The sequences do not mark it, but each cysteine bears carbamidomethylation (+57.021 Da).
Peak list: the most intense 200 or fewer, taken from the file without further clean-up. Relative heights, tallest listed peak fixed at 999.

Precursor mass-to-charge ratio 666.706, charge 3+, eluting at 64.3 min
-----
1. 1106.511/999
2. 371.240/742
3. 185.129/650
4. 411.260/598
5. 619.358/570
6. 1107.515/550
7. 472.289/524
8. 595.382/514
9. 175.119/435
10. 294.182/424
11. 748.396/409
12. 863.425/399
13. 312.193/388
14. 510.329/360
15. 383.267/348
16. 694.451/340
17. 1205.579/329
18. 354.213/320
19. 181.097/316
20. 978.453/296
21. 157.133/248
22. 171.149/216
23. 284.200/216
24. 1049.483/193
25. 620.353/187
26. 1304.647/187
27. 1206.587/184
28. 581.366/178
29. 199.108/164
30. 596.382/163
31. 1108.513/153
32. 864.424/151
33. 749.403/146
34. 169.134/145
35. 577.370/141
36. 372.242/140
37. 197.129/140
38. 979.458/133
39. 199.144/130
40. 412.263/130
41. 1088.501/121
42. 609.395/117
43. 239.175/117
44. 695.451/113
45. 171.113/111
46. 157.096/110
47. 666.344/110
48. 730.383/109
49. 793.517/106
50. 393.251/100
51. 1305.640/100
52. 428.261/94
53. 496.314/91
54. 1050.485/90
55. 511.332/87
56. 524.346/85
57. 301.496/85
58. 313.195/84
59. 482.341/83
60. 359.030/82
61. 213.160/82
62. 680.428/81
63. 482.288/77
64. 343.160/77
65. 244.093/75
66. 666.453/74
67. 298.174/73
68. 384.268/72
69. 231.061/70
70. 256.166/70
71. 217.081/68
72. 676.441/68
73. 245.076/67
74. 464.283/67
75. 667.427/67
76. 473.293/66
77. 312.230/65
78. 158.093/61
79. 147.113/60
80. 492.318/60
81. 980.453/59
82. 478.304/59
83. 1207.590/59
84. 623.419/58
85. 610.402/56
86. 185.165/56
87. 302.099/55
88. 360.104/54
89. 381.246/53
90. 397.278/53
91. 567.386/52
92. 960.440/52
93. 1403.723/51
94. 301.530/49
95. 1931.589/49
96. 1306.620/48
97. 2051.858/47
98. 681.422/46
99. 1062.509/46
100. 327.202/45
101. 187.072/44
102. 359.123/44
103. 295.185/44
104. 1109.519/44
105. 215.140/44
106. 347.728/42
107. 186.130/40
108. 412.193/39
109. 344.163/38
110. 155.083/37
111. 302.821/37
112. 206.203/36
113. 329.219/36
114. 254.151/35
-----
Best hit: IAVPTLVVVGADDEFTPVR
Confidence: near certain, 99%
Modified residues: none | Formula: C91H148N22O28 | Share of listed intensity explained: 85% | Bond coverage: 15 of 18 | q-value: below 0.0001 | Neutral mass: 1997.096 Da | Order not fixed by the main ion series: I1-A2, T5-L6, P17-V18
Annotation: 175.119: y1, 371.240: y3, 472.289: y4, 619.358: y5, 748.396: y6, 863.425: y7, 978.453: y8, 1049.483: y9, 1106.511: y10, 1205.579: y11, 1304.647: y12, 1403.723: y13, 185.129: b2, 284.200: b3, 381.246: b4, 595.382: b6, 694.451: b7, 793.517: b8, 158.093: y1-NH3, 354.213: y3-NH3, 730.383: y6-H2O, 960.440: y8-H2O, 1088.501: y10-H2O, 464.283: b5-H2O, 577.370: b6-H2O, 676.441: b7-H2O, 157.133: a2, 567.386: a6, 666.453: a7, 157.096: int. VG, 169.134: int. VP-CO, 171.113: int. AV, 171.149: int. VV-CO, 181.097: int. PT-H2O, 185.165: int. LV-CO, 187.072: int. AD, 197.129: int. VP, 199.108: int. PT, 199.144: int. VV, 213.160: int. LV, 215.140: int. TL, 217.081: int. DE-CO, 231.061: int. DD, 244.093: int. GAD, 245.076: int. DE, 256.166: int. VVG, 294.182: int. PTL-H2O, 298.174: int. VPT, 302.099: int. ADD, 312.193: int. PTL, 312.230: int. LVV, 327.202: int. VVGA, 343.160: int. VGAD, 360.104: int. DDE, 411.260: int. VPTL, 510.329: int. PTLVV, 609.395: int. PTLVVV, 186.130: b2 13C, 295.185: int. PTL-H2O 13C, 313.195: int. PTL 13C, 344.163: int. VGAD 13C, 372.242: y3 13C, 412.263: int. VPTL 13C, 473.293: y4 13C, 511.332: int. PTLVV 13C, 596.382: b6 13C, 610.402: int. PTLVVV 13C, 695.451: b7 13C, 749.403: y6 13C, 864.424: y7 13C, 979.458: y8 13C, 980.453: y8 13C2, 1050.485: y9 13C, 1107.515: y10 13C, 1108.513: y10 13C2, 1109.519: y10 13C3, 1206.587: y11 13C, 1207.590: y11 13C2, 1305.640: y12 13C

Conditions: The sample was taken from Streptomyces peucetius subsp. caesius. Digestion was done with trypsin. The mass spectrometer used was Q Exactive HF, with HCD as the fragmentation method.